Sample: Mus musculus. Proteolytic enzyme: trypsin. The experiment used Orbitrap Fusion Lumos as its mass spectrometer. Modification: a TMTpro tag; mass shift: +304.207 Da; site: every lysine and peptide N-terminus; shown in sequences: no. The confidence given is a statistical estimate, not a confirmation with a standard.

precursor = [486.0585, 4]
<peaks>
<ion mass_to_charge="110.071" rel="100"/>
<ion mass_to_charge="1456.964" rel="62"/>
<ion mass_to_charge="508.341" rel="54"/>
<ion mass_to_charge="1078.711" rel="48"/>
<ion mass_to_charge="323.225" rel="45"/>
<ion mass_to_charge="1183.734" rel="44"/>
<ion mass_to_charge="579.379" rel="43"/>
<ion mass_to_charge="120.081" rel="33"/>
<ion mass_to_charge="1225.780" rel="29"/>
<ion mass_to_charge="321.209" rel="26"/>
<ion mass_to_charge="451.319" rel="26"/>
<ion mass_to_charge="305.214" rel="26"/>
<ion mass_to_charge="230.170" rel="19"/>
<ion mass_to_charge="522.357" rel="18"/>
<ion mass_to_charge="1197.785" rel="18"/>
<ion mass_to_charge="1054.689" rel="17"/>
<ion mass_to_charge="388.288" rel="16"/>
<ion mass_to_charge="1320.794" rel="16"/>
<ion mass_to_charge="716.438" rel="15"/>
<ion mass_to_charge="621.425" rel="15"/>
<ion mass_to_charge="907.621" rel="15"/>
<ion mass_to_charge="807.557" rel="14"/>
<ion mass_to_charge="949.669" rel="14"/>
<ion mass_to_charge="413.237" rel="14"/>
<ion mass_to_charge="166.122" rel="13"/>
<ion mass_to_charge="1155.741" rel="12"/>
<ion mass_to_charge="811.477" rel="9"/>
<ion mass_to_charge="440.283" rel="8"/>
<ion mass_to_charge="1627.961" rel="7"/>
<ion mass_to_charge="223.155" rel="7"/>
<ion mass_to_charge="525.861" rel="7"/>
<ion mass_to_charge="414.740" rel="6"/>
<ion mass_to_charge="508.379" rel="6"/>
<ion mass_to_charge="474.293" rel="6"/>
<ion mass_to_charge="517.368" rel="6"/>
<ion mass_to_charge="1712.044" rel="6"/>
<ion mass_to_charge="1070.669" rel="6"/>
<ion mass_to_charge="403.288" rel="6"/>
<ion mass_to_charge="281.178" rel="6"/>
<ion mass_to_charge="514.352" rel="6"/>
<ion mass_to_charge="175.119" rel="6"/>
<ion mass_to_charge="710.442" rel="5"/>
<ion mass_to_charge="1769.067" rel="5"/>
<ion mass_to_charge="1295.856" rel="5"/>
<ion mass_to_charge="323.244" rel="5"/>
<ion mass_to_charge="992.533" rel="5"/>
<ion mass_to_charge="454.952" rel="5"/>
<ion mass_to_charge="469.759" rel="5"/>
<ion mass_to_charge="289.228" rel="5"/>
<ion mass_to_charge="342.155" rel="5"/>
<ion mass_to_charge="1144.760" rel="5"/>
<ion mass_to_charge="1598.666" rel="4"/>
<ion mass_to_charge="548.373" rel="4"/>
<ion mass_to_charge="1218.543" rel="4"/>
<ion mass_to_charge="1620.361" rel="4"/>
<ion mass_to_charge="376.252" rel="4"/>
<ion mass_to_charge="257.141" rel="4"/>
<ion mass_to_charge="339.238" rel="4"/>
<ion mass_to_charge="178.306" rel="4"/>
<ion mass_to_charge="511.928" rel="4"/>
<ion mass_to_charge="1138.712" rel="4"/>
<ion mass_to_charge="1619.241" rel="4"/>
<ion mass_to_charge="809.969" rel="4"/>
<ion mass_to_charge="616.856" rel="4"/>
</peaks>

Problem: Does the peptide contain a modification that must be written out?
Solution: No, nothing to report.

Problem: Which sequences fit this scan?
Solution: VLKEFHGAK
Estimated confidence: 99%

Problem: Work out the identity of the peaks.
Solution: immonium H 110.071, immonium F 120.081, tag ion 305.214, internal FHG 342.155, y1 451.319, b6+++ 454.952, b2 517.368, y2 522.357, y3 579.379, y4 716.438, b3 949.669, b4 1078.711, a5 1197.785, b5 1225.780
Another precursor seems to contribute: AKVFEHIGK, charge 4, m/z 486.06; its peaks: y2 508.341, y3 621.425, b3 907.621, b4 1054.689, b5 1183.734, b6 1320.794